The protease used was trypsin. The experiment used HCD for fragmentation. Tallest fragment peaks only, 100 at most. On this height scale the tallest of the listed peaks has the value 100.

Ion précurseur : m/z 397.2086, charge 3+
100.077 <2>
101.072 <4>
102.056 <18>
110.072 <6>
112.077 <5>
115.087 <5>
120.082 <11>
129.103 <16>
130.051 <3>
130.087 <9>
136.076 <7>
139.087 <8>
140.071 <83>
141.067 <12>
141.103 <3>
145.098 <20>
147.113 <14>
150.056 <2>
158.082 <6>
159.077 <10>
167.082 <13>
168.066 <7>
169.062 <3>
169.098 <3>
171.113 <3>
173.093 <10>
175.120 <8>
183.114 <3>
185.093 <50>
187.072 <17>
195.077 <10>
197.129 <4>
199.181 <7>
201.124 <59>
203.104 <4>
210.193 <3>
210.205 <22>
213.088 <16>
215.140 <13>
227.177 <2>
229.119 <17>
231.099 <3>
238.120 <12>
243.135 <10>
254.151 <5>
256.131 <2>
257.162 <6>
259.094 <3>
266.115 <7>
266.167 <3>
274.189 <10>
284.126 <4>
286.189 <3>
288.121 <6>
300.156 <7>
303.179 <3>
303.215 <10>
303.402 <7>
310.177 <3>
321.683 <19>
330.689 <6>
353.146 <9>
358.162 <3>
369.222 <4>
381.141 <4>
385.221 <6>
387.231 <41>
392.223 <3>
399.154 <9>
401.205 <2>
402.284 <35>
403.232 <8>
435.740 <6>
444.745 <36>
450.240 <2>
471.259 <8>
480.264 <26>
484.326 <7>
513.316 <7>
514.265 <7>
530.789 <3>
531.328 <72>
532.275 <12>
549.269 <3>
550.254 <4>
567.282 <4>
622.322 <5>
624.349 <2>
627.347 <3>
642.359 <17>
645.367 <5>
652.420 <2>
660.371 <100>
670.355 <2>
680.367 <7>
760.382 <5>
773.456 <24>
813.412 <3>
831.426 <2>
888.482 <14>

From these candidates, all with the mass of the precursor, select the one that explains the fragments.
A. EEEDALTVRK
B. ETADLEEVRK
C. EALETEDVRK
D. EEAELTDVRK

The answer is ETADLEEVRK, option B.

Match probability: 0.99
Marked peaks: y1 (147.113), y2 (303.215), y3 (402.284), y4 (531.328), y4++ (266.167), y5 (660.371), y5++ (330.689), y6 (773.456), y6++ (387.231), y7 (888.482), y7++ (444.745), y8++ (480.264), y9++ (530.789), b2 (231.099), y1-H2O (129.103), y1-NH3 (130.087), y2-NH3 (286.189), y4-H2O (513.316), y4-H2O++ (257.162), y5-H2O (642.359), y5-H2O++ (321.683), y7-H2O++ (435.740), y8-H2O++ (471.259), b2-H2O (213.088), b3-H2O (284.126), b4-H2O (399.154), a1 (102.056), a2 (203.104), int(TA-CO) (145.098), int(AD-CO) (159.077), int(TA) (173.093), int(AD) (187.072), int(DL-CO) (201.124), int(LE-CO) (215.140), int(DL) (229.119), int(LE) (243.135), int(EE) (259.094), int(TAD) (288.121), int(ADL) (300.156), int(DLE) (358.162), int(EVR) (385.221), int(TADL) (401.205), int(EEVR) (514.265)